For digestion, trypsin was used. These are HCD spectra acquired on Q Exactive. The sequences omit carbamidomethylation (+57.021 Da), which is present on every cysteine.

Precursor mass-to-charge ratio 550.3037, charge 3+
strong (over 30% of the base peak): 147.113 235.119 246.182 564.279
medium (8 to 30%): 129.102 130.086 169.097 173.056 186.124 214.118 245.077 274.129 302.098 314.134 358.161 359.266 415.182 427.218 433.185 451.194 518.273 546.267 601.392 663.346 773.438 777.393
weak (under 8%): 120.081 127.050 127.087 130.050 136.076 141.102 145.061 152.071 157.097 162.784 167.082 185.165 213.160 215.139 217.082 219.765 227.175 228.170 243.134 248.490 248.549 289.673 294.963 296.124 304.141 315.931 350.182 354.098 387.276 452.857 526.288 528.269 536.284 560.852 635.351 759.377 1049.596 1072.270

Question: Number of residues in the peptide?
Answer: A total of 15 residues.

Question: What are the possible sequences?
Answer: {"HPSEIVNVGDEILVK": "confident"}

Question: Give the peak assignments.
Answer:
  235.12 b2
  147.11 y1
  564.28 b5
  246.18 y2
  130.09 y1-17
  129.10 y1-18
  186.12 internal VN-28
  451.19 b4
  214.12 internal VN
  773.44 y7
  415.18 internal GDEI
  358.16 internal DEI
  546.27 b5-18
  302.10 internal GDE
  359.27 y3
  173.06 internal GD
  245.08 internal DE
  777.39 b7
  314.13 internal PSE
  601.39 y5
  663.35 b6
  427.22 internal PSEI
  433.19 b4-18
  243.13 internal EI
  536.28 a5
  759.38 b7-18
  227.18 internal IL
  215.14 internal EI-28
  217.08 internal SE
  526.29 internal PSEIV
  185.17 internal IV-28
  304.14 b3-18
  145.06 internal GD-28
  635.35 a6
  157.10 internal VG
  296.12 internal PSE-18
  228.17 y2-18
  213.16 internal IV

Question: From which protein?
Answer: 30S ribosomal protein S1 (rpsA, A0A191W300), residues 230 to 244.

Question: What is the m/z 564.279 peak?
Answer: Peak m/z 564.279 -> b5: the first 5 residues (HPSEI), charge 1+.

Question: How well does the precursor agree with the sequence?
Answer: That is an error of +3.7 ppm, since the calculated m/z is 550.3017.